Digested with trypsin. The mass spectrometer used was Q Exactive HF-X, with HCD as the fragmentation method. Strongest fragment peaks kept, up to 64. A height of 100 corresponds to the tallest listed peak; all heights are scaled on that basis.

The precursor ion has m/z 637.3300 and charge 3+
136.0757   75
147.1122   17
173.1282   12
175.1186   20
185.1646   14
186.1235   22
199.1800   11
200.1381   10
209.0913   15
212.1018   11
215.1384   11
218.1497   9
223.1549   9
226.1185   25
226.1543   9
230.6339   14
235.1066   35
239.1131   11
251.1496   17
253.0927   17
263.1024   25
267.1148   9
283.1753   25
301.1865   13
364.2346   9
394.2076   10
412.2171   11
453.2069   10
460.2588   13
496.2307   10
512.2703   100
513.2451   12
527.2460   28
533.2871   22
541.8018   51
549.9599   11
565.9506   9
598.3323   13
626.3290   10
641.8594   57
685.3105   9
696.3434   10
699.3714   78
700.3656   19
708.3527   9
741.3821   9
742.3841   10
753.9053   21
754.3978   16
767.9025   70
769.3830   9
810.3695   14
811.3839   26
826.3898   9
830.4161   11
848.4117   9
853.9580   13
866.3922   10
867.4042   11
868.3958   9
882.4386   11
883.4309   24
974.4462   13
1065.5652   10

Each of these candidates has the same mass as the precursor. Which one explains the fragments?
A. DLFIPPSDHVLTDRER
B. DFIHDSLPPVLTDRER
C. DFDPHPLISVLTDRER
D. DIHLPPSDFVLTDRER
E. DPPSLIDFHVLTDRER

Result: B, DFIHDSLPPVLTDRER. Matched fragment ions of the b and y series: 4 for A, 9 for B, 4 for C, 3 for D and 3 for E.

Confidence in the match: confident
Peak assignments: y1 (175.12), y3^2+ (230.63), a2 (235.11), b2 (263.10), internal IHDS (453.21), y3 (460.26), y13^3+ (512.27), b4 (513.25), y9-NH3^2+ (533.29), y9^2+ (541.80), y11^2+ (641.86), y12^2+ (699.37), y13^2+ (767.90), b7-H2O (810.37), y9-NH3 (1065.57)